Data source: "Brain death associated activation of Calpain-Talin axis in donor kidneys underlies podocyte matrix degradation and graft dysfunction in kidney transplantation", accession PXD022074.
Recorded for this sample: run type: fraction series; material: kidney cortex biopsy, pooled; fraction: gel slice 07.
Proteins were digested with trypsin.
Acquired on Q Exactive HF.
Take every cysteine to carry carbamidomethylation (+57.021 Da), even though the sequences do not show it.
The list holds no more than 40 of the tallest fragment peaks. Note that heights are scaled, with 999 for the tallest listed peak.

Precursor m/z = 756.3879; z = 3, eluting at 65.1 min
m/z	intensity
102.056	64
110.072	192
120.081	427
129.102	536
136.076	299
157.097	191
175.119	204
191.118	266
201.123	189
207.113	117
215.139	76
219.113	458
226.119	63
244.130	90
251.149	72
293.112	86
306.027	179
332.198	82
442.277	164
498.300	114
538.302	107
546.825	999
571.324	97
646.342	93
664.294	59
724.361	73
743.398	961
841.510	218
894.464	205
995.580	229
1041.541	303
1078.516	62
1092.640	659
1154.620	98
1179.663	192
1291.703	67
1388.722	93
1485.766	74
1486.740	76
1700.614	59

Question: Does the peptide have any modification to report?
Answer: The answer is no.

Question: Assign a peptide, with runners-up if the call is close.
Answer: GVSFYEVPPHLFAVADTVYR 99%

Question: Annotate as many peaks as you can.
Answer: 175.119 -> y1 +R; 538.302 -> y4 +TVY; 724.361 -> y6 +AD; 894.464 -> y8 +AV; 1041.541 -> y9 +F; 1154.620 -> y10 +L; 646.342 -> y11++ +H; 1388.722 -> y12 +P; 1485.766 -> y13 +P; 743.398 -> y13++; 157.097 -> b2 +GV; 244.130 -> b3 +S; 226.119 -> b3-H2O; 129.102 -> a2; 191.118 -> FA-CO internal; 201.123 -> TV internal; 219.113 -> FA internal; 251.149 -> HL internal; 293.112 -> YE internal; 332.198 -> LFA internal; 102.056 -> immonium E; 110.072 -> immonium H; 120.081 -> immonium F; 136.076 -> immonium Y